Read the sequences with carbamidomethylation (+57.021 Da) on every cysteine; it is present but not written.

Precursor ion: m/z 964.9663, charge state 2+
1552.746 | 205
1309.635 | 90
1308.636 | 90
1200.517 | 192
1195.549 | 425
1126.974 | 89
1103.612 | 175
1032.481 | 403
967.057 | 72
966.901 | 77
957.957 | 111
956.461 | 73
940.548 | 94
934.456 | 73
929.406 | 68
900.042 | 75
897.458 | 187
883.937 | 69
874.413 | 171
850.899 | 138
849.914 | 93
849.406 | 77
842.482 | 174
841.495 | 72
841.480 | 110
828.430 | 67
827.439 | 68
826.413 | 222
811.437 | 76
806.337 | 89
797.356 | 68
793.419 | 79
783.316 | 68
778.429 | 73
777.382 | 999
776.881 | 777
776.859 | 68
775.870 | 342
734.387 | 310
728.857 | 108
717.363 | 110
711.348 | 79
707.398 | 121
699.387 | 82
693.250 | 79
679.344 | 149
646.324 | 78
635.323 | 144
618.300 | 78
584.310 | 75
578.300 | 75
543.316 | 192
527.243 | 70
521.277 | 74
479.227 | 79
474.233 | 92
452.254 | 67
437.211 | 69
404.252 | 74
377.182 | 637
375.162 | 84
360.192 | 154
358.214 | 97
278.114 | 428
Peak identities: 278.11 is b2, 358.21 is int(PFI), 377.18 is b3, 474.23 is b4, 479.23 is y7-H2O^2+, 521.28 is int(PFIY), 578.30 is int(PFIYG), 679.34 is int(PFIYGT), 711.35 is y5, 717.36 is b6-NH3, 734.39 is b6, 776.88 is y12^2+, 777.38 is y12^2+ M+1, 826.41 is y13^2+, 874.41 is y6, 897.46 is b7, 956.46 is precursor-NH3^2+, 1032.48 is y8, 1195.55 is y9, 1308.64 is y10, 1309.64 is y10 M+1, 1552.75 is y12
Best candidate: YNVPFIYGTYQCYLK, 0.99
Modified residues: only the fixed ones
Calculated monoisotopic mass: 1927.9179 Da
Precursor mass error: +0.1 ppm
Intensity explained: 58%
Backbone bonds with an ion: 8 of 14
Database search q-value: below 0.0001
Neutral mass: 1927.918 Da
Probably mixed in: EFMTDSIYVGQLPADIK, 2+, precursor 963.98. Ions: 543.32 is y5, 841.48 is y8, 940.55 is y9, 1103.61 is y10

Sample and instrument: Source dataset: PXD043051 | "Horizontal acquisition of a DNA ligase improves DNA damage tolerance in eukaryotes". Sample from Adineta vaga. The sample: material: whole animal soluble protein extract. The peptides result from digestion with trypsin. Instrument = timsTOF Pro.